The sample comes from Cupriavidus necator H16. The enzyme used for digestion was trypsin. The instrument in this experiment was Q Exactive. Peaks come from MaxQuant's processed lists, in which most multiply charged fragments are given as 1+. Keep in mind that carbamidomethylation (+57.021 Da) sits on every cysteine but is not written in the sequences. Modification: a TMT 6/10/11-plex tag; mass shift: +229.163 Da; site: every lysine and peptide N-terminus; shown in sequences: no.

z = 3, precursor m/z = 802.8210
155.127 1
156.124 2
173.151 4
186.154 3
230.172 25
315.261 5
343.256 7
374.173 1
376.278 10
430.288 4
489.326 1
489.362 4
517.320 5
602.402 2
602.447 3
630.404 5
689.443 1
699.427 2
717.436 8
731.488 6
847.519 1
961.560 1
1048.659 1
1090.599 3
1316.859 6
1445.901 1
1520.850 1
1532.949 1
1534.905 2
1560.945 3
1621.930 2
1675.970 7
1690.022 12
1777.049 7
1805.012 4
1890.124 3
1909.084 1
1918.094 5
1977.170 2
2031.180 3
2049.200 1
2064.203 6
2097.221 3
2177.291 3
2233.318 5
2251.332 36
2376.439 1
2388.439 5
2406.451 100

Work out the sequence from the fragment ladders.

Given a precursor m/z of 802.8210 and a charge of 3+, the neutral mass equals 2405.441 Da.

Reading from the C-terminal end, the y series starts at water plus a proton (19.018):
y1 376.278: +357.260 = K(+229.16)
y2 489.362: +113.084 = L/I
y3 602.447: +113.085 = L/I
y4 731.488: +129.041 = E
y? 1316.859: +585.371 = a gap (residues unknown)
y? 1445.901: +129.042 = E
y? 1690.022: +244.121 = possibly F + P, or L/I + M
y? 1777.049: +87.027 = S
y? 1890.124: +113.075 = L/I
y? 1977.170: +87.046 = S
y? 2064.203: +87.033 = S
Beyond the last y ion, up to the whole peptide (MH+): 342.25 = L/I with the terminal +229.16

b ions in order from the N-terminus, measured from a proton (1.007):
b1 343.256: +342.249 = L/I with the terminal +229.16
b2 430.288: +87.032 = S
b3 517.320: +87.032 = S
b4 630.404: +113.084 = L/I
b5 717.436: +87.032 = S
b7 961.560: +244.124 = possibly F + P, or L/I + M
b8 1090.599: +129.039 = E
b10 1560.945: +470.346 = possibly K(+229.16) + L/I
b11 1675.970: +115.025 = D
b12 1805.012: +129.042 = E
b13 1918.094: +113.082 = L/I
b14 2031.180: +113.086 = L/I
Last b ion to whole peptide (MH+, less water): 357.26 = K(+229.16)

Sequence with mass gaps: LSSLS[gap 244.124]E[gap 470.346]DELLK. Any L could be I.

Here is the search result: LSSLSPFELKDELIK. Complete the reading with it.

244.124 = PF (calculated 244.121)
470.346 = LK[TMT6plex] (calculated 470.342)
The whole peptide comes to 2405.439 Da, against 2405.441 measured.

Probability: 0.99
Interpreted peaks:
ion	m/z
cleaved tag	230.17
a1	315.26
b1	343.26
internal-PFE	374.17
y1	376.28
b2	430.29
a3	489.33
y2	489.36
b3	517.32
y3	602.45
b4	630.40
a5	689.44
b5-H2O	699.43
b5	717.44
y4	731.49
b7	961.56
b8	1090.60
y7	1316.86
y8	1445.90
a10	1532.95
b10	1560.95
b11	1675.97
y10	1690.02
y11	1777.05
b12	1805.01
y12	1890.12
b13	1918.09
y13	1977.17
b14	2031.18
y14	2064.20
prec	2406.45